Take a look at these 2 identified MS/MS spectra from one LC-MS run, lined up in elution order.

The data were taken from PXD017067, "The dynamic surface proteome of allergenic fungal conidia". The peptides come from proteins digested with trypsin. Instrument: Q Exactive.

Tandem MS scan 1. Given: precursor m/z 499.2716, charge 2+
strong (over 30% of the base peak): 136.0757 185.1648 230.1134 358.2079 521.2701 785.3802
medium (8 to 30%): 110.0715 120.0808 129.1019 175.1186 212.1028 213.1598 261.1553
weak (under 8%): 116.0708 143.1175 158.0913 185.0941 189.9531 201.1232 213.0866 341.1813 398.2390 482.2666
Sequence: VIYTYPNK
Chance of being right: 0.98
Error: +0.6 ppm
Residues the ladder does not order: V1-I2, Y3-T4, N7-K8
Fragment assignments: 358.2079 = y3, 185.1648 = a2, 136.0757 = Y immonium, 785.3802 = y6, 521.2701 = y4, 129.1019 = y1-H2O, 261.1553 = y2, 213.1598 = b2, 212.1028 = internal PN, 341.1813 = y3-NH3

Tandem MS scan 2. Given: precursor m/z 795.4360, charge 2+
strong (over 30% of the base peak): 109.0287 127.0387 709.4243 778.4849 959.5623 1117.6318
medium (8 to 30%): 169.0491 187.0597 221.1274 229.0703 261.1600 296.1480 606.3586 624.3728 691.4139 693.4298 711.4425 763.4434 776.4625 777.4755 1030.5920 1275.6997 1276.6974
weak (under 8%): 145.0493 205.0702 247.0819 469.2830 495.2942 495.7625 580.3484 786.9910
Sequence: VGGTSASAPVFAAIVSR
Chance of being right: 0.90
Error: +0.1 ppm
Residues the ladder does not order: V1-T4, S5-A6, P9-V10, F11-R17
Fragment assignments: 959.5623 = y9, 1117.6318 = y11, 1030.5920 = y10, 1276.6974 = y13 iso1, 763.4434 = y7, 1275.6997 = y13